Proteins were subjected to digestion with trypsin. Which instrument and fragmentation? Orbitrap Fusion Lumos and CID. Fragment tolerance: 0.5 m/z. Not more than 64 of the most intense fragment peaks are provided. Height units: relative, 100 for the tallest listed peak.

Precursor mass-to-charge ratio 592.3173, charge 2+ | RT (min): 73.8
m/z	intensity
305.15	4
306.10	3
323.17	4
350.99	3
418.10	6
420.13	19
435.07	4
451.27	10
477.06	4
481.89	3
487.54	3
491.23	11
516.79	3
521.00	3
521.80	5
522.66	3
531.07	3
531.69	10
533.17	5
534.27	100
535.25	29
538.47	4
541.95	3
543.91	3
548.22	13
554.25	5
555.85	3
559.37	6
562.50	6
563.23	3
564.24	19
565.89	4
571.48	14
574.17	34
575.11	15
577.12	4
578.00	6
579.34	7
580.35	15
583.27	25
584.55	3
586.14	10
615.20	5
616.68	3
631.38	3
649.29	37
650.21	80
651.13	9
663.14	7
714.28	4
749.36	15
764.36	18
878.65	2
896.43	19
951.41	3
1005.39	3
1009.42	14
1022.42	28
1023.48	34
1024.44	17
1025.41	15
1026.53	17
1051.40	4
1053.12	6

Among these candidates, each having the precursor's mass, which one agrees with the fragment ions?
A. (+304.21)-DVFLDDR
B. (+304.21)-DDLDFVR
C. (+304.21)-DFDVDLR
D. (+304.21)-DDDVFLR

Answer: D
The b and y ion matches total 3 for A, 5 for B, 4 for C and 9 for D.

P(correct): 99%
Annotated peaks: y4 = 534.27, b3 = 650.21, y5 = 649.29, b2 = 535.25, precursor-H2O²⁺ = 583.27, b1 = 420.13, b5 = 896.43, y6 = 764.36, b4 = 749.36, b6 = 1009.42, b3 iso1 = 651.13, y3-NH3 = 418.10, y3 = 435.07, y5-H2O = 631.38